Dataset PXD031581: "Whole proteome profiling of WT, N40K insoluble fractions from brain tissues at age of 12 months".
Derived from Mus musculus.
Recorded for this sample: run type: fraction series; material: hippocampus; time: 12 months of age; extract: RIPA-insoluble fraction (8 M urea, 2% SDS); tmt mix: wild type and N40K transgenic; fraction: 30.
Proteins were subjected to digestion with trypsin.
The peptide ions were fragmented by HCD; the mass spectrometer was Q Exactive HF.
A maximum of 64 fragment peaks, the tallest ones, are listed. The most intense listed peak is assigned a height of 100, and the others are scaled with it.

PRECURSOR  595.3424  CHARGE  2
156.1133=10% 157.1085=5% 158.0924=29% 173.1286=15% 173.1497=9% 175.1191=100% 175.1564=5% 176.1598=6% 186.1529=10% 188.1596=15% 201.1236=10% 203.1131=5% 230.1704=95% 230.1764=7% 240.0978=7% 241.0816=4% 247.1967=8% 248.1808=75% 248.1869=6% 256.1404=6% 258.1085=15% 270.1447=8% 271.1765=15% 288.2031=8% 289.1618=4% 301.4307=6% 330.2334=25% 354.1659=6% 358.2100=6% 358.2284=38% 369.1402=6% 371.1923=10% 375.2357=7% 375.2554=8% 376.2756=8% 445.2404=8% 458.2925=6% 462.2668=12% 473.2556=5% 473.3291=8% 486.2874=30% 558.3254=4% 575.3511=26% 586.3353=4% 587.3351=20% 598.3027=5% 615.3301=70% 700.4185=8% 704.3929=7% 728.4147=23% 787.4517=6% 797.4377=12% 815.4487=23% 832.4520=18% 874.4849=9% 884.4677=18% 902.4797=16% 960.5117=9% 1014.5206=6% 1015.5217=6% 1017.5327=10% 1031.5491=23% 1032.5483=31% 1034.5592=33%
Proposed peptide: [TMT6plex]-QQELSSLR (99%)
Explained intensity: 68%
Bonds covered: 7 of 7
Protein: Centrosome-associated protein CEP250 (Cep250, Q60952)
Position in protein: 1073-1080
Precursor neutral mass: 1188.670 Da
Order taken from the database: none
Annotation: 175.12 [y1] | 230.17 [tag ion] | 615.33 [b3] | 358.23 [b1] | 486.29 [b2] | 158.09 [y1-NH3] | 575.35 [y5] | 330.23 [a1] | 728.41 [b4] | 815.45 [b5] | 587.34 [a3] | 884.47 [b6-H2O] | 832.45 [y7] | 902.48 [b6] | 173.13 [internal-LS-CO] | 271.18 [y2-NH3] | 258.11 [internal-QE] | 462.27 [y4] | 797.44 [b5-H2O] | 201.12 [internal-LS] | 371.19 [internal-QEL] | 874.48 [a6] | 445.24 [y4-NH3] | 288.20 [y2] | 700.42 [a4] | 375.24 [y3] | 704.39 [y6] | 240.10 [internal-QE-H2O] | 358.21 [y3-NH3] | 458.29 [a2] | 787.45 [a5] | 598.30 [b3-NH3] | 157.11 [y1-H2O] | 558.33 [y5-NH3] | 586.34 [prec-H2O(2+)]